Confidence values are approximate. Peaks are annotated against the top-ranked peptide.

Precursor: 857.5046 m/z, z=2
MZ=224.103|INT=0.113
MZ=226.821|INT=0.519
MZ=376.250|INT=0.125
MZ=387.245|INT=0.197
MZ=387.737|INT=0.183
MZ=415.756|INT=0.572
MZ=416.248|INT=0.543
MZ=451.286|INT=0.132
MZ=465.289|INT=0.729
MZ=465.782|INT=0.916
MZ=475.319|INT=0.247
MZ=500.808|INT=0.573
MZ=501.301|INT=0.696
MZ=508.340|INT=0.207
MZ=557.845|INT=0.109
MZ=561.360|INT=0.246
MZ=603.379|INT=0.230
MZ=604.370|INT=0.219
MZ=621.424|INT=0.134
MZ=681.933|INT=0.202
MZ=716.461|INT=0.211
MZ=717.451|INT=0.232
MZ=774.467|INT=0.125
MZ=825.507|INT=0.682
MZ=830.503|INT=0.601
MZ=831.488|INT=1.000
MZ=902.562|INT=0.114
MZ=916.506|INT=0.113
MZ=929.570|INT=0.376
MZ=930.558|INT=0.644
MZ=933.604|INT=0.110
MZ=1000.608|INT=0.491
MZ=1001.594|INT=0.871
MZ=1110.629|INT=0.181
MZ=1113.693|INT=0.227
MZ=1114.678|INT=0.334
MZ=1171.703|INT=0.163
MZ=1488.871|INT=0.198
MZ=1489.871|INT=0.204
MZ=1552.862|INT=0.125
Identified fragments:
y2 +GK[TMTpro]	508.340
y3 +L	621.424
y6 +AQL	933.604
b6-CH4SO	916.506
precursor-CH4SO++	825.507
Proposed peptides:
* [TMTpro]-M[Oxidation]TDIAQLLGK[TMTpro] - 90%
Modifications: a TMTpro tag on the N-terminus, oxidation on M1 and a TMTpro tag on K10; Elemental formula: C63[13C]14H134N14[15N]4O22S; Error: -2.6 ppm; Share of listed intensity explained: 9%

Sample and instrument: Proteins were cut into peptides with trypsin. The spectra were recorded on Orbitrap Fusion Lumos.